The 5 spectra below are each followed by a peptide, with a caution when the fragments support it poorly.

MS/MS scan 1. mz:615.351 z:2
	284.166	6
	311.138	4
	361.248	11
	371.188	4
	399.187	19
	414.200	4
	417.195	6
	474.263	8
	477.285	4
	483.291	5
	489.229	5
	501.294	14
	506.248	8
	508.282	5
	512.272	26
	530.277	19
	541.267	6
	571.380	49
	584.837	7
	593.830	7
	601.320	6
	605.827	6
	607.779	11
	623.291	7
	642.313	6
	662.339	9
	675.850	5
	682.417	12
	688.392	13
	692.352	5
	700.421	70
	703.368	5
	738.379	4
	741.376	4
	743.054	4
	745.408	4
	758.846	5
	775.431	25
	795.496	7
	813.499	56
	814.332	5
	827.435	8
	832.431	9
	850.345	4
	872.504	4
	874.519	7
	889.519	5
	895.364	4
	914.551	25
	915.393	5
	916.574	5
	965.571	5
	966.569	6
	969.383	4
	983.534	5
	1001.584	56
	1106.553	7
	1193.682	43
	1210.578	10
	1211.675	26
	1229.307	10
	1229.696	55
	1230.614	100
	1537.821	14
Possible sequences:
1) DLSTIEPLK[+86.0368]K | 0.75
2) DLSTIEPLKK[+86.0368] | 0.15
Taxon: Mus musculus
Peak annotations under the best match:
361.248,y2
571.380,y4
700.421,y5
813.499,y6
914.551,y7
1001.584,y8
501.294,y8^2
417.195,b4
530.277,b5
682.417,y5-18
795.496,y6-18
399.187,b4-18
512.272,b5-18
1229.696,precursor

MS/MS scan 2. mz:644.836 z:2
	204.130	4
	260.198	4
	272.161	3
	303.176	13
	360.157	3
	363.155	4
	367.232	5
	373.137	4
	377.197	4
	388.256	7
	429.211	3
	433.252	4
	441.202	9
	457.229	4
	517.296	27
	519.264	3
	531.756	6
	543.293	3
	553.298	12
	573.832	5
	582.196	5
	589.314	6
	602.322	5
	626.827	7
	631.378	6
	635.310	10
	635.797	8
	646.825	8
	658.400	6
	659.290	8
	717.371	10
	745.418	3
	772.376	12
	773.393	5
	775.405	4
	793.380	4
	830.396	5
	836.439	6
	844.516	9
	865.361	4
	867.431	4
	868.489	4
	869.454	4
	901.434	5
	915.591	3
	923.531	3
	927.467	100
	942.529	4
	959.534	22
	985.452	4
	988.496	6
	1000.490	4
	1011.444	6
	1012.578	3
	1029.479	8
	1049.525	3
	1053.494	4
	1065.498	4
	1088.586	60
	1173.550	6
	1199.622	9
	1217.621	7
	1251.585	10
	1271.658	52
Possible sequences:
1) AEEDK[+86.0368]LEQIK | 0.90
Calculated monoisotopic mass: 1287.6558 Da
Taxon: Mus musculus
Peak annotations:
260.198,y2
388.256,y3
517.296,y4
844.516,y6
959.534,y7
1088.586,y8
1217.621,y9
659.290,b5
772.376,b6
1029.479,b8
1199.622,y9-18

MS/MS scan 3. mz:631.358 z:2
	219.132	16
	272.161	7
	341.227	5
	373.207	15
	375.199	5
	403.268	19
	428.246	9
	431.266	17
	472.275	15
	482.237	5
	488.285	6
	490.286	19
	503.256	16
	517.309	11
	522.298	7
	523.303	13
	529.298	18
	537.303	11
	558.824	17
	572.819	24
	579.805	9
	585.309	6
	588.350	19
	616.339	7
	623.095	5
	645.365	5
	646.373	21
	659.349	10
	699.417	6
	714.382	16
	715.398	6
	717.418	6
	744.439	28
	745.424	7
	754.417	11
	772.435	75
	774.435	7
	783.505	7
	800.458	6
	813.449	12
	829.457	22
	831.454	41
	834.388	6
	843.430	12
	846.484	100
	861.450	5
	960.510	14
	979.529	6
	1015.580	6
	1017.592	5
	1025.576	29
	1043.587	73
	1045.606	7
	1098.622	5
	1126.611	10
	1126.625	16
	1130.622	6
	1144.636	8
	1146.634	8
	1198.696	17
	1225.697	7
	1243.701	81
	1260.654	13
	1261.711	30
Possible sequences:
1) IGLFGGAGVGK[+86.0368]TV | 0.90
Calculated monoisotopic mass: 1260.7078 Da
Taxon: Mus musculus
Peptide ends: one end was not made by the enzyme
Peak annotations:
219.132,y2
490.286,y4
646.373,y6
717.418,y7
774.435,y8
831.454,y9
431.266,b4
488.285,b5
616.339,b7
772.435,b9
829.457,b10
1043.587,b11
522.298,b11^2
1144.636,b12
572.819,b12^2
472.275,y4-18
813.449,y9-18
960.510,y10-18
537.303,y11-18^2
1130.622,y12-18
754.417,b9-18
1025.576,b11-18
1126.625,b12-18
403.268,a4
588.350,a7
744.439,a9
1261.711,precursor
272.161,internal-GK[+86.0368]
373.207,internal-GK[+86.0368]T

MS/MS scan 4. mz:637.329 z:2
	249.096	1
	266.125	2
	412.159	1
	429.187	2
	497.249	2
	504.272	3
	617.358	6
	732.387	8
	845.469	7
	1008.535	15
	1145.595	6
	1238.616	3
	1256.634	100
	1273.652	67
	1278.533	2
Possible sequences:
1) QHYIDLK[+86.0368]DR | 0.90
Calculated monoisotopic mass: 1272.6462 Da
Peak annotations:
504.272,y3
617.358,y4
732.387,y5
845.469,y6
1008.535,y7
1145.595,y8
266.125,b2
429.187,b3
249.096,b2-17
412.159,b3-17
1273.652,precursor

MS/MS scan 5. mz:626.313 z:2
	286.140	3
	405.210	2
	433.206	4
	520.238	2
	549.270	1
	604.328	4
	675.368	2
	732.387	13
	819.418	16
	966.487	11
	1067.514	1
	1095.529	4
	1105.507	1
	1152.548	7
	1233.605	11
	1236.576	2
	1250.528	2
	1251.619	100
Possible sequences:
1) VGEFSGANK[+86.0368]EK | 0.90
Calculated monoisotopic mass: 1250.6143 Da
Taxon: Mus musculus
Peak annotations:
604.328,y4
675.368,y5
732.387,y6
819.418,y7
966.487,y8
1095.529,y9
1152.548,y10
286.140,b3
433.206,b4
520.238,b5
1105.507,b10
405.210,a4
1251.619,precursor

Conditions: Material from Mus musculus was analysed. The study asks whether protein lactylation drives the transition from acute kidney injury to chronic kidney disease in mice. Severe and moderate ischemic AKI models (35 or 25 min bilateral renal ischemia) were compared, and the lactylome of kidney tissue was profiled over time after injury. Proteolysis was carried out with trypsin. The data come from timsTOF Pro. Where isotope peaks gave a fragment's charge, it was converted to its singly charged m/z.